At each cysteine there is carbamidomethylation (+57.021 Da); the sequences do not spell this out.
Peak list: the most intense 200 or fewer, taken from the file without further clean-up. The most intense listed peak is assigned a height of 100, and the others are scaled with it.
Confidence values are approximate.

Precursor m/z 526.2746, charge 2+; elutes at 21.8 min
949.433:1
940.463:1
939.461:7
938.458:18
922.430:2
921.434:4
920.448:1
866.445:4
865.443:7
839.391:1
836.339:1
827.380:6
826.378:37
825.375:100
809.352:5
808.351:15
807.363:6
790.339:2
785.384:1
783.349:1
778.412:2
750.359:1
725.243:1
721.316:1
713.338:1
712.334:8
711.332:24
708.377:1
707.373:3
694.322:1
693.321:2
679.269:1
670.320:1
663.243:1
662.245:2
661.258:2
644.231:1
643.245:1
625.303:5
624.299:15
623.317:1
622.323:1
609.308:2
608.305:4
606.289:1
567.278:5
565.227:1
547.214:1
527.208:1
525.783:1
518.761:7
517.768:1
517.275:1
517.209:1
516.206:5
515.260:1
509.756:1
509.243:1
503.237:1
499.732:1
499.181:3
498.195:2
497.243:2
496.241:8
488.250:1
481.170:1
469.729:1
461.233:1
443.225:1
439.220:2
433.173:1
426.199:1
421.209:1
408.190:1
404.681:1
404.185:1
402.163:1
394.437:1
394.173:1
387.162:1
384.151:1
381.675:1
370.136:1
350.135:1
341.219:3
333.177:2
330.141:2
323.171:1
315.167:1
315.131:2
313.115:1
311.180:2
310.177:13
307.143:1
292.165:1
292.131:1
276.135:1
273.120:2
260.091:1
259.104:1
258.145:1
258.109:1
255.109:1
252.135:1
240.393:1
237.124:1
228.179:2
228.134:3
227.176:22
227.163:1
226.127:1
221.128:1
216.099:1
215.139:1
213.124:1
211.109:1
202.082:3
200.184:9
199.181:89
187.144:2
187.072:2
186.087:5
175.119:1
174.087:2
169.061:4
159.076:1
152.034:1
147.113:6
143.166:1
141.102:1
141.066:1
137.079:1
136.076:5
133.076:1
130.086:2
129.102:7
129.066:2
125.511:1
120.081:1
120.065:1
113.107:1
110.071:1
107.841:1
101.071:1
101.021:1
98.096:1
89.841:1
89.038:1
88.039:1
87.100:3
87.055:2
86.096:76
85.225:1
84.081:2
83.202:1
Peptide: IINSGAGEYK
Posterior probability: 99%
Close rivals: none in contention
Mods: none
Calculated monoisotopic mass: 1050.5346 Da
Intensity explained: 83%
Backbone bonds with an ion: 9 of 9
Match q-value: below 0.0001
Measured neutral mass: 1050.535 Da
Identified fragments: 84.081 K-NH3 immonium, 86.096 L/I immonium, 87.055 N immonium, 87.100 L/I immonium+i, 101.071 internal GA-CO, 129.066 internal GA, 129.102 y1-H2O, 130.086 y1-NH3, 136.076 Y immonium, 137.079 Y immonium+i, 147.113 y1, 159.076 internal GE-CO, 169.061 internal GE-H2O, 174.087 internal NS-CO, 186.087 internal GAG, 187.072 internal GE, 199.181 a2, 200.184 a2+i, 202.082 internal NS, 216.099 internal SGA, 227.176 b2, 228.134 internal IN, 228.179 b2+i, 258.109 internal AGE, 259.104 internal NSG, 273.120 internal SGAG, 292.165 y2-H2O, 310.177 y2, 311.180 y2+i, 315.131 internal GAGE, 315.167 internal INS, 330.141 internal NSGA, 341.219 b3, 350.135 internal GEY, 404.185 y8-H2O²⁺, 404.681 y8-NH3²⁺, 421.209 y3-H2O, 439.220 y3, 469.729 y9²⁺, 496.241 y4, 497.243 y4+i, 517.275 precursor-H2O²⁺, 567.278 y5, 606.289 y6-H2O, 624.299 y6, 625.303 y6+i, 693.321 y7-H2O, 694.322 y7-H2O+i, 711.332 y7, 712.334 y7+i, 713.338 y7+2i, 807.363 y8-H2O, 808.351 y8-NH3, 809.352 y8-NH3+i, 825.375 y8, 826.378 y8+i, 827.380 y8+2i, 920.448 y9-H2O, 921.434 y9-NH3, 922.430 y9-NH3+i, 938.458 y9, 939.461 y9+i, 940.463 y9+2i

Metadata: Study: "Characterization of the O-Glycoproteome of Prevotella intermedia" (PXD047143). The sample was taken from Prevotella intermedia ATCC 25611 = DSM 20706. Recorded for this sample: strain: ATCC 25611. The protein sample was treated with trypsin for digestion. Which instrument? Orbitrap Fusion Lumos.